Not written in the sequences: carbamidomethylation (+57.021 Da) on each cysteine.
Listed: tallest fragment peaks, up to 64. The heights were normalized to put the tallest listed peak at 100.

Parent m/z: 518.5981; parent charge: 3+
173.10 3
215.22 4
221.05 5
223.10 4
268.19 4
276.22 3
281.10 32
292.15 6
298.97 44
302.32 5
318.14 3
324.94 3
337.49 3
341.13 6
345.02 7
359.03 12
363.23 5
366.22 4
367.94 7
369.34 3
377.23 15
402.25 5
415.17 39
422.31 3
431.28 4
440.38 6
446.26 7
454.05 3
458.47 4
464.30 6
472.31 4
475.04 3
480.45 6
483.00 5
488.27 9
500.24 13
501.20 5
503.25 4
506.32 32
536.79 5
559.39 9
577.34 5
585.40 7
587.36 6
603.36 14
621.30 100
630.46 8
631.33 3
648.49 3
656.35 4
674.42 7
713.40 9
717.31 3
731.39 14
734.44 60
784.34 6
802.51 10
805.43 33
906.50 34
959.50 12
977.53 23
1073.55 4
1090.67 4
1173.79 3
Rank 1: GAYATLATALDETTR
Conf.: near certain, 99%
PTMs: none
Precursor error: -0.5 ppm
Explained intensity: 58%
Bonds covered: 12 of 14
Precursor neutral mass: 1552.772 Da
Labelled peaks:
276.22,y2
292.15,b3
363.23,b4
366.22,b8-18(2+)
377.23,y3
446.26,b5-18
464.30,b5
488.27,y4-18
506.32,y4
559.39,b6-18
577.34,b6
603.36,y5-18
621.30,y5
648.49,b7
713.40,y13(2+)
731.39,b8-18
734.44,y6
802.51,b9-18
805.43,y7
906.50,y8
959.50,y9-18
977.53,y9
1073.55,y10-17
1090.67,y10

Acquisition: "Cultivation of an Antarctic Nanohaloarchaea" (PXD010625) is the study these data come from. Protease used: trypsin. MS/MS acquired on Orbitrap Fusion Lumos. Low-resolution MS/MS; allow 0.5 m/z on fragment masses.